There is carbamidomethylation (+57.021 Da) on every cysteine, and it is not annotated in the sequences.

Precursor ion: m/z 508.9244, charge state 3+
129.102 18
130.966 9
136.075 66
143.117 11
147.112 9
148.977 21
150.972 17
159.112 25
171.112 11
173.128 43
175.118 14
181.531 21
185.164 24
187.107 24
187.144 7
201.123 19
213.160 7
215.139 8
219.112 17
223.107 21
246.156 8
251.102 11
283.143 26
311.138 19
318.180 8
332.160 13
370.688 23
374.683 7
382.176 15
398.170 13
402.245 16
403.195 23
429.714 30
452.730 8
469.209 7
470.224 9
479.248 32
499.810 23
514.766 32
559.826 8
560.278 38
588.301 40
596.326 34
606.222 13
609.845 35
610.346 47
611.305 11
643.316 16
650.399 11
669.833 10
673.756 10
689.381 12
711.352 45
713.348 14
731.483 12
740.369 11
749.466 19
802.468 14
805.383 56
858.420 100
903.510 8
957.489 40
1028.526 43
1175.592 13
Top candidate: VSYFAVFDGHGGIR
Estimated probability: 99%
Modified residues: none
Precursor mass error: -0.5 ppm
Matched intensity: 54%
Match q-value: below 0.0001
Protein match: Integrin-linked kinase-associated serine/threonine phosphatase 2C (ILKAP, Q9H0C8)
Precursor neutral mass: 1523.751 Da
Residues whose order the peaks leave open: G9-H10, G11-I13
What each peak is: {"y8": 858.420, "Y immonium": 136.075, "y7": 711.352, "y10": 1028.526, "y9": 957.489, "y11^2": 588.301, "y6": 596.326, "y10^2": 514.766, "y9^2": 479.248, "y8^2": 429.714, "YF-CO internal": 283.143, "a2": 159.112, "b2": 187.107, "SY-CO internal": 223.107, "YF internal": 311.138, "FA internal": 219.112, "y4": 402.245, "YFA internal": 382.176, "y1": 175.118, "y13^2": 713.348, "y11": 1175.592, "SYF internal": 398.170, "b3-H2O": 332.160, "AV-CO internal": 143.117, "AV internal": 171.112, "SY internal": 251.102, "y12^2": 669.833, "FAV internal": 318.180, "SYFA internal": 469.209}

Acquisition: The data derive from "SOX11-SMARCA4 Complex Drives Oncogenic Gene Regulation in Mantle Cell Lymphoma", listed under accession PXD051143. The sample is from Homo sapiens. The sample: strain: JVM2; material: nuclear protein extract; genotype: BioID2 only (control); treatment: doxycycline 0.1 ug/mL and biotin 50 uM; time: 24 h; extract: streptavidin pull-down of biotinylated proteins. Protease for the digest: trypsin. Measured on Orbitrap Fusion Lumos (HCD).